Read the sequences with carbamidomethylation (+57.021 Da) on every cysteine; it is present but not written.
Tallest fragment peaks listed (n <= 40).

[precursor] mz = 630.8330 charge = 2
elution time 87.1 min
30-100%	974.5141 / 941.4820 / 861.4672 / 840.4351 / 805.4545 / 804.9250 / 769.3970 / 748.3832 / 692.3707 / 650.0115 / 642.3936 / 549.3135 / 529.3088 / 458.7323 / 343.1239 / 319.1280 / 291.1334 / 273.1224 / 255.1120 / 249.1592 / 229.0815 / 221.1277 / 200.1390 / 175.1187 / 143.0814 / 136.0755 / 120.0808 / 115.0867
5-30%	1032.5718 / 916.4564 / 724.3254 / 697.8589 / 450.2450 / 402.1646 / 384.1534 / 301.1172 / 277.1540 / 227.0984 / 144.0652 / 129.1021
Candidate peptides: {"[+42.0106]-DANLYISGLPR": "80%"}
Assigned peaks: {"136.0755": "Imm-Y", "175.1187": "y(1)", "229.0815": "b(2)", "343.1239": "b(3)", "529.3088": "y(5)", "642.3936": "y(6)", "805.4545": "y(7)"}

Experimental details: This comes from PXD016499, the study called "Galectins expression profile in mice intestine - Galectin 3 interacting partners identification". organism=Mus musculus. Conditions of this sample: strain: C57BL/6; material: jejunum enterocytes. Protease for the digest: trypsin. Dissociation method: HCD.